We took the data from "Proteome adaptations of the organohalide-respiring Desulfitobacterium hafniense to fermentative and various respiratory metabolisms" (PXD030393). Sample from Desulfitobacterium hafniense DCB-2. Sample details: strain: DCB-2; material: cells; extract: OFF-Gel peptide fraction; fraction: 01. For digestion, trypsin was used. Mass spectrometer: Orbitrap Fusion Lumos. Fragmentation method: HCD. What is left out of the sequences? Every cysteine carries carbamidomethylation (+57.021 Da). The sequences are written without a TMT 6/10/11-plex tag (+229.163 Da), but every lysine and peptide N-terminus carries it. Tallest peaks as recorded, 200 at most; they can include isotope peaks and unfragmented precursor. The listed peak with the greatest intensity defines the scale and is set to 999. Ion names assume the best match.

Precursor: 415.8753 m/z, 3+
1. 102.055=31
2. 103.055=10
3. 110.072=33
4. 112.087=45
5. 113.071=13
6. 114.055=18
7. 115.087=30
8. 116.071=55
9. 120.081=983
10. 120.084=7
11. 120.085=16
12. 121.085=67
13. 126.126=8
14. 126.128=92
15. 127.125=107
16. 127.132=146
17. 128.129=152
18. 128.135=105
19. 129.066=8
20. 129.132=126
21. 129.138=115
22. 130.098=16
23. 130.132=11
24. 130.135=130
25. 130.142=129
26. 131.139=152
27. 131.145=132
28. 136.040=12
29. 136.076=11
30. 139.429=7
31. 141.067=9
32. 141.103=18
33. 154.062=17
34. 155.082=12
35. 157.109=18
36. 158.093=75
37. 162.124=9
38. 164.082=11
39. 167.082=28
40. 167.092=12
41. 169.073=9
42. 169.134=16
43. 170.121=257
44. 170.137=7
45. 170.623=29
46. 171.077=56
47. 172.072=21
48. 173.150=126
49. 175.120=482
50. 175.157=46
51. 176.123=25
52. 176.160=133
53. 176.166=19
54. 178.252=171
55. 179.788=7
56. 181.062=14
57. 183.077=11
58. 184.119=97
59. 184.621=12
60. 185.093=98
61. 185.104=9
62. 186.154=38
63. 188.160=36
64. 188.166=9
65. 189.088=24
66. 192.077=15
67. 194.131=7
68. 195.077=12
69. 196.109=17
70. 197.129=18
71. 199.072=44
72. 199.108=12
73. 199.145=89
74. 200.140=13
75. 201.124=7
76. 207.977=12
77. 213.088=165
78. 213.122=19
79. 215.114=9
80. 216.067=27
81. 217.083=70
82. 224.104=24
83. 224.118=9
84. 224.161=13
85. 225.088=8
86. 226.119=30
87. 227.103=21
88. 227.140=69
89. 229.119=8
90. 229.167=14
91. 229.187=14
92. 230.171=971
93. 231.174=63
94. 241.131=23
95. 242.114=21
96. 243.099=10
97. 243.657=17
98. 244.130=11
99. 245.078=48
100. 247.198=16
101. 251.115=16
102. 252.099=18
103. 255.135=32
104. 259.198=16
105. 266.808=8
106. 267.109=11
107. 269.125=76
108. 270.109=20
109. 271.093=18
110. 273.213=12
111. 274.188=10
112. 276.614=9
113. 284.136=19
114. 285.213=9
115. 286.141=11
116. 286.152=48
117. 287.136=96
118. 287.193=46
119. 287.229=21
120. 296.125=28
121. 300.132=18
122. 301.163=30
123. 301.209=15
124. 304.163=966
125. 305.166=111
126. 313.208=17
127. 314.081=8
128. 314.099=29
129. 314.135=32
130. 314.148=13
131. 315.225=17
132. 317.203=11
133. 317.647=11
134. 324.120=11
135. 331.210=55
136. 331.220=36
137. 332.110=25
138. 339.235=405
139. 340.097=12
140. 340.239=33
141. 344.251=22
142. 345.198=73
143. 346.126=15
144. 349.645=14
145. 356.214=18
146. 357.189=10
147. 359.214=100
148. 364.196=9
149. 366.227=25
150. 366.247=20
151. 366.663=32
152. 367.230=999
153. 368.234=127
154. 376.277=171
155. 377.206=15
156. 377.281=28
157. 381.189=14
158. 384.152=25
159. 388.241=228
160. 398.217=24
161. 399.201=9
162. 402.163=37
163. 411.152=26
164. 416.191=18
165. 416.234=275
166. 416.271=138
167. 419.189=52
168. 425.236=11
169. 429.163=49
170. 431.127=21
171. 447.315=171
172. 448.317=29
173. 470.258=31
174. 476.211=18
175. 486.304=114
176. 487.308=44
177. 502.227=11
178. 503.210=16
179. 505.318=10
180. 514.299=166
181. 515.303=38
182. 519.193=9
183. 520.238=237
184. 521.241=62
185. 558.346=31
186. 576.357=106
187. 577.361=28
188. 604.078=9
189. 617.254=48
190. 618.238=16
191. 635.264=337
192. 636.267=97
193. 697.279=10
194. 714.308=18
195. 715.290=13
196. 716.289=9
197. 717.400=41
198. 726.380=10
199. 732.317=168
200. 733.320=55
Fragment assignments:
* 102.055 = imm E
* 110.072 = imm H
* 112.087 = imm R-17
* 120.081 = imm F
* 121.085 = imm F 13C
* 126.126 = reporter ion
* 126.128 = reporter ion
* 127.125 = reporter ion
* 127.132 = reporter ion
* 128.129 = reporter ion
* 128.135 = reporter ion
* 129.132 = reporter ion
* 129.138 = reporter ion
* 130.132 = reporter ion
* 130.135 = reporter ion
* 130.142 = reporter ion
* 131.139 = reporter ion
* 131.145 = reporter ion
* 157.109 = y1-18
* 158.093 = y1-17
* 175.120 = y1
* 176.123 = y1 13C
* 184.119 = b1(2+)
* 184.621 = b1(2+) 13C
* 185.093 = int(PD-28)
* 189.088 = int(DT-28)
* 199.072 = int(DT-18)
* 213.088 = int(PD)
* 217.083 = int(DT)
* 230.171 = cleaved tag
* 231.174 = cleaved tag 13C
* 245.078 = int(DE)
* 286.152 = y2-18
* 287.136 = y2-17
* 296.125 = int(PDT-18)
* 304.163 = y2
* 305.166 = y2 13C
* 314.099 = int(DTD-18)
* 314.135 = int(PDT)
* 332.110 = int(DTD)
* 339.235 = a1
* 340.239 = a1 13C
* 346.126 = int(TDE)
* 366.663 = y6(2+)
* 367.230 = b1
* 368.234 = b1 13C
* 402.163 = y3-17
* 419.189 = y3
* 429.163 = int(PDTD)
* 486.304 = a2
* 487.308 = a2 13C
* 502.227 = y4-18
* 503.210 = y4-17
* 514.299 = b2
* 515.303 = b2 13C
* 520.238 = y4
* 521.241 = y4 13C
* 617.254 = y5-18
* 618.238 = y5-17
* 635.264 = y5
* 636.267 = y5 13C
* 714.308 = y6-18
* 715.290 = y6-17
* 716.289 = y6-17 13C
* 726.380 = b4
* 732.317 = y6
* 733.320 = y6 13C
Interpretation: HFPDTDER
Confidence in the match: 99%
Mods: only the fixed ones
Molecular formula: C51[13C]4H81N14[15N]O18
Matched intensity: 68%
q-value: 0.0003
Protein match: 2-C-methyl-D-erythritol 2,4-cyclodiphosphate synthase (ispF, B8G1T9)
Protein positions: 61-68
Organism: Desulfitobacterium hafniense
Precursor neutral mass: 1244.604 Da
Stretches of unproven order: none